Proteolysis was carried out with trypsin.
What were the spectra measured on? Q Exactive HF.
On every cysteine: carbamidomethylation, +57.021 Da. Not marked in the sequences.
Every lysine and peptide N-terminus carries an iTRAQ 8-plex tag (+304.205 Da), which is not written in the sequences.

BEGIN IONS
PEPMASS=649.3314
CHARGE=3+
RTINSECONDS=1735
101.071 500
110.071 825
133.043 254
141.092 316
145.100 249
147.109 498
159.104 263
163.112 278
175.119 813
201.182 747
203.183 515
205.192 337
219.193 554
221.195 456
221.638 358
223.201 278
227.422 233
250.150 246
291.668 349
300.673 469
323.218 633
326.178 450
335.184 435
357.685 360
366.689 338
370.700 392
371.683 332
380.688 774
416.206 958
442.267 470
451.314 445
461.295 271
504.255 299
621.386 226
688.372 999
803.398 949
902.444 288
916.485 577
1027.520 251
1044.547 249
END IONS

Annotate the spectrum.
175.119 -> y1 | 504.255 -> y4 | 688.372 -> y6 | 803.398 -> y7 | 916.485 -> y8 | 1044.547 -> y9 | 442.267 -> b1 | 221.638 -> b1^2 | 250.150 -> b2^2 | 300.673 -> b3^2 | 380.688 -> b4^2 | 416.206 -> b5^2 | 902.444 -> b6 | 1027.520 -> y9-17 | 291.668 -> b3-18^2 | 371.683 -> b4-18^2 | 101.071 -> Q immonium | 110.071 -> H immonium | 133.043 -> C(cam) immonium

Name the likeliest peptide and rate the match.
* HGTCAAQLDALNSQR - high